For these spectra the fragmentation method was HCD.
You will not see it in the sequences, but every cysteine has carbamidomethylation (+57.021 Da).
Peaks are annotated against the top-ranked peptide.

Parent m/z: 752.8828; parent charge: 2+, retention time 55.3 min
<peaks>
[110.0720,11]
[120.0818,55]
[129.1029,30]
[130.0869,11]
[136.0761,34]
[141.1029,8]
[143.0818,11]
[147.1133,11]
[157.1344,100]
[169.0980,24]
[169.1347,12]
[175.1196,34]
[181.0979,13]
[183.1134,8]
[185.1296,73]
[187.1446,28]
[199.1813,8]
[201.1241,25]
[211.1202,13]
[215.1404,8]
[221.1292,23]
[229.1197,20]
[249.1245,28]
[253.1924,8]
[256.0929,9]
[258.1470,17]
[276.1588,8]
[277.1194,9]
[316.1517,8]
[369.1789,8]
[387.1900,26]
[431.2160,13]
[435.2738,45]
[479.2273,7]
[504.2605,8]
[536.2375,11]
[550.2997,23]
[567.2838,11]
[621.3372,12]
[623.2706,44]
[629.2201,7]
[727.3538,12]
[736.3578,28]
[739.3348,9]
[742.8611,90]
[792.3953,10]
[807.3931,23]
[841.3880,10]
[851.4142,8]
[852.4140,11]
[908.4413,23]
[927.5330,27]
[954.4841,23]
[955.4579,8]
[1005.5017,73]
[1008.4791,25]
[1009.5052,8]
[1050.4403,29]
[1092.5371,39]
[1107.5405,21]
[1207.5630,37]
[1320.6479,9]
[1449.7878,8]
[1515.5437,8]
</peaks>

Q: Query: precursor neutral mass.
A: The m/z less the proton mass (1.00728), all multiplied by 2, is 1503.751 Da.

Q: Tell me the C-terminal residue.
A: Lysine (K)

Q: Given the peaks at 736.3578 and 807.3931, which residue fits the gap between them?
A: The gap equals 71.0353 and corresponds to alanine (A), which has a residue mass of 71.0371.

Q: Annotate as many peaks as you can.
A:
147.1133,y1 +K
276.1588,y2 +E
536.2375,y4 +ME
623.2706,y5 +S
736.3578,y6 +L
807.3931,y7 +A
908.4413,y8 +T
1005.5017,y9 +P
1092.5371,y10 +S
1207.5630,y11 +D
1320.6479,y12 +L
185.1296,b2 +AL
129.1029,y1-H2O
130.0869,y1-NH3
258.1470,y2-H2O
387.1900,y3-H2O
157.1344,a2
316.1517,int. LDS

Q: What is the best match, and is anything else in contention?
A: ALLDSPTALSMEEK
Confidence: firm, 99%
Alternatives: none close

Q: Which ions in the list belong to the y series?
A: y1, y2, y4, y5, y6, y7, y8, y9, y10, y11 and y12.

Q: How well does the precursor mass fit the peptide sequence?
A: From the calculated m/z, 752.8818, an error of +1.3 ppm follows.

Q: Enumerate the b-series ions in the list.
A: b2.

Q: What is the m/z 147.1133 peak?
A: m/z 147.1133 = y1; the last residue (K), charge 1+.